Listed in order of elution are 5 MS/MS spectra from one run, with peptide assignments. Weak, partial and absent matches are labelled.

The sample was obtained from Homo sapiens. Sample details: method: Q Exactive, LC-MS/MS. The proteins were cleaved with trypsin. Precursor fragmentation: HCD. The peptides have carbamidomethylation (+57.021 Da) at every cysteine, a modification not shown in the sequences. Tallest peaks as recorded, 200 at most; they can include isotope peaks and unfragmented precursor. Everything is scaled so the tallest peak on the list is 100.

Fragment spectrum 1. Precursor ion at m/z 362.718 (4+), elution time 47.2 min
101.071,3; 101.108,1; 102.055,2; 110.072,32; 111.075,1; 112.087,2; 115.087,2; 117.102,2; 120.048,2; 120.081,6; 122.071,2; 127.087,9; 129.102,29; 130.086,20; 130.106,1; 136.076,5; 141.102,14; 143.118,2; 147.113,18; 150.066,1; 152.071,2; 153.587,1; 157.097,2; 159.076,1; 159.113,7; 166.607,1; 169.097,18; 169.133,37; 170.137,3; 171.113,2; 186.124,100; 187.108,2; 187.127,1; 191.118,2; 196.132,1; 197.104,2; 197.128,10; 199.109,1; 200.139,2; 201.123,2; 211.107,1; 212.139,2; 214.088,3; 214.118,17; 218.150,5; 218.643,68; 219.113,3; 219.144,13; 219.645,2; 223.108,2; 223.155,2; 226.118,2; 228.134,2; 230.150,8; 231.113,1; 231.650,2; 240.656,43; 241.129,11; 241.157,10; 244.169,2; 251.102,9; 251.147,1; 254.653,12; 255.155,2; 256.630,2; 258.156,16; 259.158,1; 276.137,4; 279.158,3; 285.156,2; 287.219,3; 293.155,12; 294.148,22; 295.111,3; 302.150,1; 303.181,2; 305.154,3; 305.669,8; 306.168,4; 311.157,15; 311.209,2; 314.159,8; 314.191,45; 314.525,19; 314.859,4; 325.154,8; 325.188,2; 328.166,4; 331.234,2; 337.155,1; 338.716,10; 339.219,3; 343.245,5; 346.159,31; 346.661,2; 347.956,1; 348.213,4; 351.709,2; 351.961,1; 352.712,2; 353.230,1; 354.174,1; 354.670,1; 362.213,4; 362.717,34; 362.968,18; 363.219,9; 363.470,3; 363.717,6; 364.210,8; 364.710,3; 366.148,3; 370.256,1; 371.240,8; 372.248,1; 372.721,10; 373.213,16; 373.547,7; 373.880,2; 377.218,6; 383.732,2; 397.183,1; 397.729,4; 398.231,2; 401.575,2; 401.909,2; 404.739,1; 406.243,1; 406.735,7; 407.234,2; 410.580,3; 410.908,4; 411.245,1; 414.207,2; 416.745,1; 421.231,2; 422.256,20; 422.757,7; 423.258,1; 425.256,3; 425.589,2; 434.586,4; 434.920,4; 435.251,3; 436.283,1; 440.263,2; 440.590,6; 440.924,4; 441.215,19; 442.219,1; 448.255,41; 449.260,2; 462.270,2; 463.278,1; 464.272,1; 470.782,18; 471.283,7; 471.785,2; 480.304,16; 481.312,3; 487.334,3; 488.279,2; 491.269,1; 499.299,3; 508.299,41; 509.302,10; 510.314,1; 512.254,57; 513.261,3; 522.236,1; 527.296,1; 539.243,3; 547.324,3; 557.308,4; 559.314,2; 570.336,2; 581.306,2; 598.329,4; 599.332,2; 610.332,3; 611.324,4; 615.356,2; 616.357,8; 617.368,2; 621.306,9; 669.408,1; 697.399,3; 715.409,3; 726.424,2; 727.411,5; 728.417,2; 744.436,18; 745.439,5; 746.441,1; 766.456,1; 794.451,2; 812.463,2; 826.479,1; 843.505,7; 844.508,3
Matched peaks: 186.124 = b3(2+), 314.191 = y8(3+), 508.299 = b4, 362.717 = p(4+), 110.072 = imm(H), 129.102 = y1-H2O, 130.086 = y1-NH3, 422.256 = y7(2+), 314.525 = y8(3+) isotope, 362.968 = p(4+) isotope, 147.113 = y1, 470.782 = y8(2+), 744.436 = y6, 373.213 = b9(3+), 258.156 = b2, 480.304 = a4, 254.653 = b4(2+), 241.129 = b2-NH3, 372.721 = y6(2+), 509.302 = b4 isotope, 363.219 = p(4+) 2nd isotope, 371.240 = b3, 843.505 = y7, 471.283 = y8(2+) isotope, 422.757 = y7(2+) isotope, 373.547 = b9(3+) isotope, 745.439 = y6 isotope, 727.411 = y6-NH3, 343.245 = a3, 218.150 = y2, 314.859 = y8(3+) 2nd isotope, 410.908 = b10(3+), 434.586 = b11(3+), 434.920 = b11(3+) isotope, 487.334 = y4, 435.251 = b11(3+) 2nd isotope, 481.312 = a4 isotope, 610.332 = int. PVQER, 101.071 = imm(Q), 844.508 = y7 isotope, 363.470 = p(4+) 3rd isotope, 414.207 = int. QER, 112.087 = imm(R-NH3), 303.181 = b5(2+), 255.155 = b4(2+) isotope, 471.785 = y8(2+) 2nd isotope, 201.123 = y2-NH3, 726.424 = y6-H2O, 325.188 = int. PVQ, 200.139 = y2-H2O, 373.880 = b9(3+) 2nd isotope, 244.169 = y4(2+), 352.712 = b6(2+), 728.417 = y6-NH3 isotope, 102.055 = imm(E), 559.314 = b9(2+), 462.270 = y8-NH3(2+), 331.234 = y3, 746.441 = y6 2nd isotope, 411.245 = b10(3+) isotope, 423.258 = y7(2+) 2nd isotope, 491.269 = b4-NH3, 111.075 = imm(H) isotope, 259.158 = b2 isotope, 130.106 = y1-H2O isotope, 826.479 = y7-NH3, 416.745 = b7(2+), 101.108 = imm(K), 527.296 = int. QERI, 353.230 = b3-H2O
Peptide: TRLHPVQERIAK
Posterior probability: 50%
Alternative assignments: TRIHPVQERIAK [50%]

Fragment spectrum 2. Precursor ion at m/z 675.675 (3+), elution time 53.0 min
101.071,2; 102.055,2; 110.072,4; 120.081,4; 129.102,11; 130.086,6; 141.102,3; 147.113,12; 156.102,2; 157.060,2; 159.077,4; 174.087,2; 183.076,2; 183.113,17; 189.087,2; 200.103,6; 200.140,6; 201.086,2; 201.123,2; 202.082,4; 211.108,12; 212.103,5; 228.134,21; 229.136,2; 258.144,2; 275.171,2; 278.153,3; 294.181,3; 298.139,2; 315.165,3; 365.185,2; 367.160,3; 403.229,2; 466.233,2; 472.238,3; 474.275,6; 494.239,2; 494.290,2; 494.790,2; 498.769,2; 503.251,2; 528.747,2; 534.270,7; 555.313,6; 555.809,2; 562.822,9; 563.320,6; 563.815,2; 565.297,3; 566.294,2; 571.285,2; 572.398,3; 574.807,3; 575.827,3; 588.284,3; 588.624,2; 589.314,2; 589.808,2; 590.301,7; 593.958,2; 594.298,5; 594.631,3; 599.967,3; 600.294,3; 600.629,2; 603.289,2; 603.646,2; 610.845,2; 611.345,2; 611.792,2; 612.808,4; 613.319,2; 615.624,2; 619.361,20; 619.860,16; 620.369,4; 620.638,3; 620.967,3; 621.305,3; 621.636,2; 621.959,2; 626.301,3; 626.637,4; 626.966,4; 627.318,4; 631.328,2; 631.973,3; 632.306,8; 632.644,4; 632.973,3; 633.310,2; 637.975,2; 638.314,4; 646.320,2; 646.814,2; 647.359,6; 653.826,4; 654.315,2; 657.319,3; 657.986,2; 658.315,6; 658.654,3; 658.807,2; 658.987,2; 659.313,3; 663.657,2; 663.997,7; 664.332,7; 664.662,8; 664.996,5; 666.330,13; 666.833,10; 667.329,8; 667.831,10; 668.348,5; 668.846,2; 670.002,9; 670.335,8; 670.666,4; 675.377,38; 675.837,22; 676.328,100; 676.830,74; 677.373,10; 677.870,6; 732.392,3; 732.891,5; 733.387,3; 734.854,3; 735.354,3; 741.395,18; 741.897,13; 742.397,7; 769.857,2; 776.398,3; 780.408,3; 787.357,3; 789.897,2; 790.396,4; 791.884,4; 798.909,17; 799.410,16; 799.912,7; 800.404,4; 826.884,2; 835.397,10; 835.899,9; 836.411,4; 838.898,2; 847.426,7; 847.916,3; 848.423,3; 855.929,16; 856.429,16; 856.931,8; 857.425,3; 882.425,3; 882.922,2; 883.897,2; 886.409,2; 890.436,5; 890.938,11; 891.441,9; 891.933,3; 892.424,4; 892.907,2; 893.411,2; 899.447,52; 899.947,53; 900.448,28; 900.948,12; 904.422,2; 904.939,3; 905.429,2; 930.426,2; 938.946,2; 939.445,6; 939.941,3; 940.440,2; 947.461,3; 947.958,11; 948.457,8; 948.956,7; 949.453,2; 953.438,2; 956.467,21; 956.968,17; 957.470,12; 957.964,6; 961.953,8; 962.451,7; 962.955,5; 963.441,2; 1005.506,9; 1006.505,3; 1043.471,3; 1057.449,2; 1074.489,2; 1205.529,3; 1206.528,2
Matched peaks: 899.947 = y15(2+) isotope, 899.447 = y15(2+), 900.448 = y15(2+) 2nd isotope, 228.134 = b2, 956.467 = y16(2+), 619.361 = y10(2+), 741.395 = y12(2+), 956.968 = y16(2+) isotope, 798.909 = y13(2+), 855.929 = y14(2+), 799.410 = y13(2+) isotope, 619.860 = y10(2+) isotope, 856.429 = y14(2+) isotope, 741.897 = y12(2+) isotope, 957.470 = y16(2+) 2nd isotope, 147.113 = y1, 211.108 = b2-NH3, 900.948 = y15(2+) 3rd isotope, 947.958 = y16-NH3(2+), 129.102 = y1-H2O, 890.938 = y15-NH3(2+), 670.002 = p-NH3(3+), 562.822 = y9(2+), 891.441 = y15-NH3(2+) isotope, 856.931 = y14(2+) 2nd isotope, 948.457 = y16-NH3(2+) isotope, 670.335 = p-NH3(3+) isotope, 742.397 = y12(2+) 2nd isotope, 948.956 = y16-NH3(2+) 2nd isotope, 799.912 = y13(2+) 2nd isotope, 200.140 = a2, 563.320 = y9(2+) isotope, 130.086 = y1-NH3, 957.964 = y16(2+) 3rd isotope, 890.436 = y15-H2O(2+), 732.891 = y12-H2O(2+) isotope, 202.082 = int. NS, 110.072 = imm(H), 790.396 = y13-NH3(2+), 670.666 = p-NH3(3+) 2nd isotope, 732.392 = y12-H2O(2+), 572.398 = y4, 599.967 = y15(3+), 733.387 = y12-H2O(2+) 2nd isotope, 947.461 = y16-H2O(2+), 315.165 = b3, 857.425 = y14(2+) 3rd isotope, 494.290 = y8(2+), 789.897 = y13-H2O(2+), 610.845 = y10-NH3(2+), 611.345 = y10-NH3(2+) isotope, 298.139 = b3-NH3, 229.136 = b2 isotope, 494.790 = y8(2+) isotope, 102.055 = imm(E), 174.087 = int. NS-CO, 949.453 = y16-NH3(2+) 3rd isotope
Peptide: LNSNDEDIHTANERRLK
Posterior probability: 99%

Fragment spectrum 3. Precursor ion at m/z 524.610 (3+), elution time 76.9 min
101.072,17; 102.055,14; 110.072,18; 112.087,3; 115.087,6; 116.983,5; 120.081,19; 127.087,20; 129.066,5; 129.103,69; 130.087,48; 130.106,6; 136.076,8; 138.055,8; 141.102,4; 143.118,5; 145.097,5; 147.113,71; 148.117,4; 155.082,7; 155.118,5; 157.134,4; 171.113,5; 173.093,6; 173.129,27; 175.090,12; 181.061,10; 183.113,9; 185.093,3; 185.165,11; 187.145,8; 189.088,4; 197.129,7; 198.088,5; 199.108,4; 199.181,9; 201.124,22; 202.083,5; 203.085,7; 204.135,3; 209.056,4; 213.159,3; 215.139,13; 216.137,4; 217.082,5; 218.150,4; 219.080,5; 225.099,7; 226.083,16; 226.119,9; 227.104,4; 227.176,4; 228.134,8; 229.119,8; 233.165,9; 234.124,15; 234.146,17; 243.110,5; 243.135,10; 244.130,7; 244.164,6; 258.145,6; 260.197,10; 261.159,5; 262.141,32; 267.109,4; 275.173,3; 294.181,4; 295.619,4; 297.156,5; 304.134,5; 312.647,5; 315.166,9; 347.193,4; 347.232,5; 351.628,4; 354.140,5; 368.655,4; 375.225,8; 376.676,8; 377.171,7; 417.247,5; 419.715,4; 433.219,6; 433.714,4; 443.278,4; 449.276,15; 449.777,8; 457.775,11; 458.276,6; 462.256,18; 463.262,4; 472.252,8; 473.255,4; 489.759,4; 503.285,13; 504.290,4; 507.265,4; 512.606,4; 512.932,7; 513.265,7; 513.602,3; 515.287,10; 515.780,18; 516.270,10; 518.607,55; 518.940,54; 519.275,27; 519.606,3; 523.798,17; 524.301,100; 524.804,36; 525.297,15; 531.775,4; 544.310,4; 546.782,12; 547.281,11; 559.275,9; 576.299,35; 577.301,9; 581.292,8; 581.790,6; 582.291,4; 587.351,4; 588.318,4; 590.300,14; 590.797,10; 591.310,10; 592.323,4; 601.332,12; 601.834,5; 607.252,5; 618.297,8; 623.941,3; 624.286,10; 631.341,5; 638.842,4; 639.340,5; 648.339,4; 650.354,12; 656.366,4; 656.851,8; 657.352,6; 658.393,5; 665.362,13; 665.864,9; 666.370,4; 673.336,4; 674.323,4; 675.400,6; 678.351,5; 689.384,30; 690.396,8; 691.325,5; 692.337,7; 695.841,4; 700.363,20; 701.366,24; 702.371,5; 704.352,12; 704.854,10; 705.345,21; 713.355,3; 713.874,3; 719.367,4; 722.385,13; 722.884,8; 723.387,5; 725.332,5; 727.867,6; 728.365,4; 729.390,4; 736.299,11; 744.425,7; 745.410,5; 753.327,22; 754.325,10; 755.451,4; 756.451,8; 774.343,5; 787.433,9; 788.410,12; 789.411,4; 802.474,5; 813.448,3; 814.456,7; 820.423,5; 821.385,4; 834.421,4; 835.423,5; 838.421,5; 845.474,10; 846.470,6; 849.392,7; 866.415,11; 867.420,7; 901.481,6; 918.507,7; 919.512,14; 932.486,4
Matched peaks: 147.113 = y1, 129.103 = y1-H2O, 518.607 = p-H2O(3+), 518.940 = p-H2O(3+) isotope, 130.087 = y1-NH3, 576.299 = y5, 262.141 = y2, 689.384 = y6, 519.275 = p-H2O(3+) 2nd isotope, 173.129 = int. SL-CO, 753.327 = b6-NH3, 201.124 = int. SL, 462.256 = y4, 101.072 = a1, 226.083 = b2-NH3, 590.300 = b10-H2O(2+), 102.055 = imm(E), 665.362 = y11(2+), 215.139 = int. EI-CO, 722.385 = y12(2+), 704.352 = b12-H2O(2+), 601.332 = y10(2+), 546.782 = b9-H2O(2+), 866.415 = b7-NH3, 547.281 = b9-H2O(2+) isotope, 754.325 = b6-NH3 isotope, 704.854 = b12-H2O(2+) isotope, 624.286 = b5-NH3, 243.135 = int. EI, 590.797 = b10-H2O(2+) isotope, 577.301 = y5 isotope, 199.181 = int. IL-CO, 665.864 = y11(2+) isotope, 183.113 = int. SL-H2O, 315.166 = int. LNS, 559.275 = y5-NH3, 376.676 = b6-H2O(2+), 375.225 = y3, 722.884 = y12(2+) isotope, 229.119 = int. LD, 656.851 = y11-NH3(2+), 228.134 = int. LN, 867.420 = b7-NH3 isotope, 225.099 = b2-H2O, 377.171 = b6-NH3(2+), 244.130 = y2-H2O, 657.352 = y11-NH3(2+) isotope, 130.106 = y1-H2O isotope, 433.219 = b7-H2O(2+), 297.156 = int. LNS-H2O, 243.110 = b2, 354.140 = b3-NH3, 723.387 = y12(2+) 2nd isotope, 312.647 = b5-NH3(2+), 601.834 = y10(2+) isotope, 202.083 = int. NS, 802.474 = y7, 489.759 = b8-H2O(2+), 544.310 = y9(2+), 463.262 = y4 isotope, 666.370 = y11(2+) 2nd isotope, 592.323 = y10-H2O(2+), 148.117 = y1 isotope, 433.714 = b7-NH3(2+), 227.176 = int. IL, 713.355 = b12(2+), 713.874 = y12-NH3(2+), 519.606 = p-H2O(3+) 3rd isotope, 112.087 = imm(R-NH3)
Peptide: QNQNREILNSLDK
Posterior probability: 99%

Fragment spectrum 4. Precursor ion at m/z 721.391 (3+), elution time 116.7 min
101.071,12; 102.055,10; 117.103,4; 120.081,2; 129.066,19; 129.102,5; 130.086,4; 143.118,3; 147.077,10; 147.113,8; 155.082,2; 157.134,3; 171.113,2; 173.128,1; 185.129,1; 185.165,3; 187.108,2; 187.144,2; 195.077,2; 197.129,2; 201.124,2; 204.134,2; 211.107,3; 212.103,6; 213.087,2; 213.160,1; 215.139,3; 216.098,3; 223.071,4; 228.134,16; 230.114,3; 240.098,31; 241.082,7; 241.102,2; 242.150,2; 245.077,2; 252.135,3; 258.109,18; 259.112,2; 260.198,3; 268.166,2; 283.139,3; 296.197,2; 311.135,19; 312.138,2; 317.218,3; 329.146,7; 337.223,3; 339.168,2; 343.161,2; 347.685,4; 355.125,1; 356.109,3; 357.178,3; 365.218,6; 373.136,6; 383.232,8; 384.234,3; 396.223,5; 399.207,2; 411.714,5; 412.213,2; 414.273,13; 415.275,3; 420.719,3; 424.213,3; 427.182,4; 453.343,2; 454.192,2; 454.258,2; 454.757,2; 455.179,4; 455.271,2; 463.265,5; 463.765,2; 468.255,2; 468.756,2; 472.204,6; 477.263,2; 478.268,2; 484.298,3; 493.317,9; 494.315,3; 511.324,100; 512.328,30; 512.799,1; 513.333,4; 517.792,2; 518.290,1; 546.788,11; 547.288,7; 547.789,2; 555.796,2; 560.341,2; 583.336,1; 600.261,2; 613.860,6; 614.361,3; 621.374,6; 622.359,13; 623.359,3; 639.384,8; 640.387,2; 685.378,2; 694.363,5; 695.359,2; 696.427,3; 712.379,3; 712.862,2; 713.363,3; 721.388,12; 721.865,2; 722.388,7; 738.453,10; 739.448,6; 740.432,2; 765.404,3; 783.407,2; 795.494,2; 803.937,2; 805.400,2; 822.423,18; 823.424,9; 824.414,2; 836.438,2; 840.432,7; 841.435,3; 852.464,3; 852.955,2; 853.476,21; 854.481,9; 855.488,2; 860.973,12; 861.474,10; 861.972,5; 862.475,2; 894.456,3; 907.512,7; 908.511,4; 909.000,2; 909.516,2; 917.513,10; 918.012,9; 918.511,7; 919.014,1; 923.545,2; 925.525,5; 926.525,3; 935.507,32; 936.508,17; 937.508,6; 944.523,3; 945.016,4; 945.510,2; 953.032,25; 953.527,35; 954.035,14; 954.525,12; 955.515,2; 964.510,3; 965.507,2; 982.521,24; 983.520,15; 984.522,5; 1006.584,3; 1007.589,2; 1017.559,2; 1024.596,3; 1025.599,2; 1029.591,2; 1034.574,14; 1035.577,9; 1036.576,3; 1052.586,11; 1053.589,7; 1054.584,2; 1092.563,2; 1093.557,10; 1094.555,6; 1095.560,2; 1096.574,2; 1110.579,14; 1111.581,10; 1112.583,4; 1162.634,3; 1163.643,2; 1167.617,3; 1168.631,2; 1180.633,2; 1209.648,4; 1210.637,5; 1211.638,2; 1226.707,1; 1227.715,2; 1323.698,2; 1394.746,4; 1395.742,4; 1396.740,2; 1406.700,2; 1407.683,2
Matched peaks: 511.324 = y5, 953.527 = y18(2+) isotope, 935.507 = b9-H2O, 240.098 = b2-H2O, 512.328 = y5 isotope, 953.032 = y18(2+), 982.521 = y9, 853.476 = y8, 129.066 = int. AG, 311.135 = b3-H2O, 822.423 = b8-H2O, 258.109 = b2, 936.508 = b9-H2O isotope, 228.134 = int. IN, 983.520 = y9 isotope, 1034.574 = b10-H2O, 954.035 = y18(2+) 2nd isotope, 1110.579 = y10, 622.359 = y6-NH3, 414.273 = y4, 721.388 = p(3+), 101.071 = imm(Q), 860.973 = y16(2+), 1052.586 = b10, 546.788 = y10-H2O(2+), 861.474 = y16(2+) isotope, 738.453 = y7, 102.055 = a1, 1111.581 = y10 isotope, 917.513 = y17(2+), 1093.557 = y10-NH3, 1035.577 = b10-H2O isotope, 823.424 = b8-H2O isotope, 854.481 = y8 isotope, 918.012 = y17(2+) isotope, 639.384 = y6, 147.113 = y1, 1053.589 = b10 isotope, 241.082 = b2-NH3, 547.288 = y10-H2O(2+) isotope, 329.146 = b3, 918.511 = y17(2+) 2nd isotope, 840.432 = b8, 1094.555 = y10-NH3 isotope, 373.136 = int. QED, 365.218 = int. PPGL, 937.508 = b9-H2O 2nd isotope, 472.204 = int. VQED, 129.102 = y1-H2O, 411.714 = b8-H2O(2+), 861.972 = y16(2+) 2nd isotope, 694.363 = b6-H2O, 984.522 = y9 2nd isotope, 513.333 = y5 2nd isotope, 130.086 = y1-NH3, 347.685 = b6-H2O(2+), 1112.583 = y10 2nd isotope, 945.016 = y18-NH3(2+) isotope, 1209.648 = y11, 623.359 = y6-NH3 isotope, 317.218 = y3, 841.435 = b8 isotope, 765.404 = b7-H2O, 157.134 = int. AI-CO, 357.178 = int. VQE, 944.523 = y18-NH3(2+), 1024.596 = a10, 415.275 = y4 isotope, 852.464 = y16-NH3(2+), 230.114 = a2, 260.198 = y2, 1036.576 = b10-H2O 2nd isotope, 1162.634 = b11-H2O, 252.135 = int. PPG, 420.719 = b8(2+), 712.379 = b6, 964.510 = y9-H2O, 713.363 = b13(2+) isotope, 384.234 = int. INR, 185.165 = int. IV-CO, 143.118 = int. GI-CO, 1406.700 = b13-H2O, 640.387 = y6 isotope, 547.789 = y10-H2O(2+) 2nd isotope, 155.082 = int. PG, 312.138 = b3-H2O isotope, 477.263 = b9(2+), 245.077 = int. ED, 1025.599 = a10 isotope, 1095.560 = y10-NH3 2nd isotope, 242.150 = int. AGI, 259.112 = b2 isotope, 468.255 = b9-H2O(2+), 1163.643 = b11-H2O isotope, 855.488 = y8 2nd isotope, 965.507 = y9-H2O isotope, 412.213 = b8-H2O(2+) isotope, 241.102 = b2-H2O isotope, 455.271 = int. AINR, 517.792 = b10-H2O(2+), 343.161 = int. DVQ, 862.475 = y16(2+) 3rd isotope, 555.796 = y10(2+), 783.407 = b7, 171.113 = int. GI, 1407.683 = b13-NH3, 268.166 = int. PGL, 1092.563 = y10-H2O, 945.510 = y18-NH3(2+) 2nd isotope, 909.000 = y17-NH3(2+), 339.168 = int. VQE-H2O, 1054.584 = b10 2nd isotope, 468.756 = b9-H2O(2+) isotope, 712.862 = b13(2+), 919.014 = y17(2+) 3rd isotope, 185.129 = int. AI, 213.160 = int. IV, 355.125 = int. QED-H2O, 518.290 = b10-H2O(2+) isotope
Peptide: EQAINRAGIVQEDVQPPGLK
Posterior probability: 99%

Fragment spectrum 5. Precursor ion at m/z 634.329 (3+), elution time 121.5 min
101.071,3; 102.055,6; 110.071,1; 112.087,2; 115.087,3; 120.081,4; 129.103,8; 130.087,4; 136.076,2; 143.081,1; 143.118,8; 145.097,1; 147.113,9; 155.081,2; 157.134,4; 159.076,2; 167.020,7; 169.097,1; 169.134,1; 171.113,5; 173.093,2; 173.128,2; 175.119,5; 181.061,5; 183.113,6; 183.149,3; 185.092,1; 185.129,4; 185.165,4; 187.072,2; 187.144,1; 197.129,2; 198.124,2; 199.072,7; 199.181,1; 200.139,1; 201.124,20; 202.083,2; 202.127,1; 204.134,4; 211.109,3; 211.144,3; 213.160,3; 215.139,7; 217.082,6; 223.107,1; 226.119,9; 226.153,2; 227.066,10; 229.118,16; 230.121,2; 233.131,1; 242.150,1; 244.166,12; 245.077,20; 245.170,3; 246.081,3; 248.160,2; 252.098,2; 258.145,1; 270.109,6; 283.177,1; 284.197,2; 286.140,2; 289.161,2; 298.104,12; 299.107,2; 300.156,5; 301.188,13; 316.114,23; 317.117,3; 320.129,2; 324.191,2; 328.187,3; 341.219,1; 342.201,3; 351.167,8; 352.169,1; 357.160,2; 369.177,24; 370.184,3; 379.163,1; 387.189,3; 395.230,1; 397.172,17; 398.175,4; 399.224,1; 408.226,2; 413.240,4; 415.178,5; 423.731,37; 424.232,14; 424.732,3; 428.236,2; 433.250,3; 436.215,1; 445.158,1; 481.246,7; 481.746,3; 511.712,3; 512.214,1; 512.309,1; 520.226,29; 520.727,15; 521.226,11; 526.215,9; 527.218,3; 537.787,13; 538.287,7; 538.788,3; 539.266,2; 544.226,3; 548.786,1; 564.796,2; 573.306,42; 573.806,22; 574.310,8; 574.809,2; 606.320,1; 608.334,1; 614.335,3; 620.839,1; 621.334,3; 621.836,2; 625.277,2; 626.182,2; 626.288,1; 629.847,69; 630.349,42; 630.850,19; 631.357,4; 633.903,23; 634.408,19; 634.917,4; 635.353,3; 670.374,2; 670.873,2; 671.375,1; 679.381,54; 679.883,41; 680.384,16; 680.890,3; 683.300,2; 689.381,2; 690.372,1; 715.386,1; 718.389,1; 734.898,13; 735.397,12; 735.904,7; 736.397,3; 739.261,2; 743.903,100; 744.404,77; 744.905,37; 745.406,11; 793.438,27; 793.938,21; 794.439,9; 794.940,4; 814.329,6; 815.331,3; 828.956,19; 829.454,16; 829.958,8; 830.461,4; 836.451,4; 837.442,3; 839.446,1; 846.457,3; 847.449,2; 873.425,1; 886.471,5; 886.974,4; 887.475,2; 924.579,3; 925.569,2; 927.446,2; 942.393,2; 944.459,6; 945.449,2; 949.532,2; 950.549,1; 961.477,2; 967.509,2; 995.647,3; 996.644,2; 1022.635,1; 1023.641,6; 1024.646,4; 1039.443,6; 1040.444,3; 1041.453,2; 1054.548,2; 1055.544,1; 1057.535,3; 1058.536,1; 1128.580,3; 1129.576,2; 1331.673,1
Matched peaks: 743.903 = y13(2+), 744.404 = y13(2+) isotope, 629.847 = y11(2+), 679.381 = y12(2+), 630.349 = y11(2+) isotope, 573.306 = y10(2+), 679.883 = y12(2+) isotope, 423.731 = y7(2+), 744.905 = y13(2+) 2nd isotope, 793.438 = y14(2+), 316.114 = b3, 573.806 = y10(2+) isotope, 793.938 = y14(2+) isotope, 201.124 = int. VE-CO, 245.077 = b2, 828.956 = y15(2+), 630.850 = y11(2+) 2nd isotope, 397.172 = b4-H2O, 229.118 = int. VE, 829.454 = y15(2+) isotope, 680.384 = y12(2+) 2nd isotope, 424.232 = y7(2+) isotope, 537.787 = y9(2+), 734.898 = y13-H2O(2+), 298.104 = b3-H2O, 735.397 = y13-H2O(2+) isotope, 745.406 = y13(2+) 3rd isotope, 227.066 = b2-H2O, 794.439 = y14(2+) 2nd isotope, 526.215 = b5-H2O, 829.958 = y15(2+) 2nd isotope, 574.310 = y10(2+) 2nd isotope, 143.118 = int. AV-CO, 538.287 = y9(2+) isotope, 481.246 = y8(2+), 735.904 = y13-H2O(2+) 2nd isotope, 102.055 = a1, 944.459 = y8-NH3, 217.082 = a2, 175.119 = y1, 171.113 = int. AV, 886.471 = y16(2+), 300.156 = int. AVE, 631.357 = y11(2+) 3rd isotope, 185.165 = int. VL-CO, 185.129 = int. LA, 794.940 = y14(2+) 3rd isotope, 886.974 = y16(2+) isotope, 398.175 = b4-H2O isotope, 157.134 = int. LA-CO, 413.240 = int. EVLA, 830.461 = y15(2+) 3rd isotope, 680.890 = y12(2+) 3rd isotope, 317.117 = b3 isotope, 1057.535 = y9-NH3, 481.746 = y8(2+) isotope, 342.201 = int. EVL, 846.457 = y7, 1128.580 = y10-NH3, 621.334 = y11-NH3(2+), 544.226 = b5, 328.187 = int. VEV, 538.788 = y9(2+) 2nd isotope, 246.081 = b2 isotope, 424.732 = y7(2+) 2nd isotope, 213.160 = int. VL, 211.109 = int. VE-H2O, 527.218 = b5-H2O isotope, 614.335 = y5-NH3, 670.873 = y12-NH3(2+), 887.475 = y16(2+) 2nd isotope, 324.191 = int. EVL-H2O, 961.477 = y8, 621.836 = y11-NH3(2+) isotope, 670.374 = y12-H2O(2+), 187.072 = int. DA, 1129.576 = y10-NH3 isotope, 112.087 = imm(R-NH3), 230.121 = int. VE isotope, 284.197 = int. VLA, 289.161 = y2, 574.809 = y10(2+) 3rd isotope, 299.107 = b3-H2O isotope, 286.140 = int. DAV, 564.796 = y10-NH3(2+), 428.236 = y3-NH3, 159.076 = int. DA-CO, 202.127 = int. VE-CO isotope, 715.386 = y6-NH3, 671.375 = y12-NH3(2+) isotope, 620.839 = y11-H2O(2+), 1058.536 = y9-NH3 isotope, 399.224 = int. AVEV
Peptide: EDAVEVLAIDNTSVRNR
Posterior probability: 99%